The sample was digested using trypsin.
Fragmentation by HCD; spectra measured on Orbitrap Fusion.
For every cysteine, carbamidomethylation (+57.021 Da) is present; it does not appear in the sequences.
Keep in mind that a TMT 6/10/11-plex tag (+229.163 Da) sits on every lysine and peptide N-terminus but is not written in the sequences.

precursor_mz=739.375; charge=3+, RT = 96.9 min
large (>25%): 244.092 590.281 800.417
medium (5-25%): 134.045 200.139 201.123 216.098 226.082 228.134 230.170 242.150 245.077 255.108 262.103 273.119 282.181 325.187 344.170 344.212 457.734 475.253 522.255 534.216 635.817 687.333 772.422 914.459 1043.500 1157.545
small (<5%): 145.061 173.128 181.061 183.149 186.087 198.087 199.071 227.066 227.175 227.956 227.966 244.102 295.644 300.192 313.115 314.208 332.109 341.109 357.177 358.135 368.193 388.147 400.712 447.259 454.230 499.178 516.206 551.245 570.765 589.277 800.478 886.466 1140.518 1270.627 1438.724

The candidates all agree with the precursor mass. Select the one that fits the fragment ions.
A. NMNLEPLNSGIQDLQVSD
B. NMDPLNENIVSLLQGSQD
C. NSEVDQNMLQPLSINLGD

B, sequence NMDPLNENIVSLLQGSQD. b and y ions matched in the spectrum: 3 for A, 12 for B and 2 for C.

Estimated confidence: almost certain, 99%
Peak assignments: 590.281 -> b3 | 800.417 -> b5 | 244.092 -> y2-H2O | 1157.545 -> b8 | 687.333 -> b4 | 914.459 -> b6 | 245.077 -> y2-NH3 | 1043.500 -> b7 | 216.098 -> int SQ | 772.422 -> a5 | 242.150 -> int LQ | 201.123 -> int SL | 475.253 -> b2 | 262.103 -> y2 | 282.181 -> int IVS-H2O | 325.187 -> int PLN | 230.170 -> cleaved tag | 344.212 -> b1 | 200.139 -> int LN-CO | 273.119 -> int QGS | 255.108 -> int QGS-H2O | 228.134 -> int LN | 534.216 -> y5 | 134.045 -> y1 | 173.128 -> int SL-CO | 358.135 -> int NEN | 1140.518 -> b8-NH3 | 198.087 -> int SQ-H2O | 332.109 -> y3-NH3 | 300.192 -> int IVS | 886.466 -> a6 | 186.087 -> int QG | 314.208 -> int SLL | 357.177 -> int LNE | 516.206 -> y5-H2O | 447.259 -> a2 | 145.061 -> int GS | 1270.627 -> b9 | 227.175 -> int LL | 454.230 -> int PLNE | 388.147 -> y4-H2O | 1438.724 -> b11-H2O